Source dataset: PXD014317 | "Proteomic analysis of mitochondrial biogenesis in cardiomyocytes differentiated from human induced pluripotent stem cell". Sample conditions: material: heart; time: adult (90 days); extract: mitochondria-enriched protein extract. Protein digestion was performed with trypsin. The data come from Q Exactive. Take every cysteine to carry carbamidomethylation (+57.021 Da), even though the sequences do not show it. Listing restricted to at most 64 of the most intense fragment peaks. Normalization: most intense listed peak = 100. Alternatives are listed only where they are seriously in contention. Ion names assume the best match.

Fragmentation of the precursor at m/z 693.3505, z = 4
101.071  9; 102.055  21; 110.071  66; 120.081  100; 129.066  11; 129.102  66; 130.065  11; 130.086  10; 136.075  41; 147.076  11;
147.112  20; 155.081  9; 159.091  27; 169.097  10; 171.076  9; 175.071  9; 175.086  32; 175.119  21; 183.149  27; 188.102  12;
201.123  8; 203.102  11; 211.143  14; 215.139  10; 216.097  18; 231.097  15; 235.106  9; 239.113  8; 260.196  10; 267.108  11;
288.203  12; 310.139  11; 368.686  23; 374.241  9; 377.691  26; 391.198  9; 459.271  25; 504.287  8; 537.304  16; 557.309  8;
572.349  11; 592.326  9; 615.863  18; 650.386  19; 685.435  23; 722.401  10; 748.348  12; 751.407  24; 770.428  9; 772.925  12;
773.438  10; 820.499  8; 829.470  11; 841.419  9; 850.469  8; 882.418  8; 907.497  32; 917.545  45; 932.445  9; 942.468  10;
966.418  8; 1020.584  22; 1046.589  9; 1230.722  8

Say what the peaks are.
ion	m/z
y1	147.112
y2	260.196
y3	374.241
y4	537.304
y5	650.386
y7	820.499
y8	917.545
y8++	459.271
y9	1046.589
y10++	592.326
y12++	722.401
y13++	772.925
y14++	829.470
b3	391.198
b4	504.287
b6	748.348
b8	966.418
y1-H2O	129.102
y1-NH3	130.086
a2	235.106
int PA	169.097
int LT	215.139
int HE-CO	239.113
int HE	267.108
Imm-E	102.055
Imm-H	110.071
Imm-F	120.081
Imm-Y	136.075

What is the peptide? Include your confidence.
FDKIEDM[Oxidation]AM[Oxidation]LTFLHEPAVLYNLK - 99%

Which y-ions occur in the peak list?
y1, y2, y3, y4, y5, y7, y8, y9, y10, y12, y13 and y14.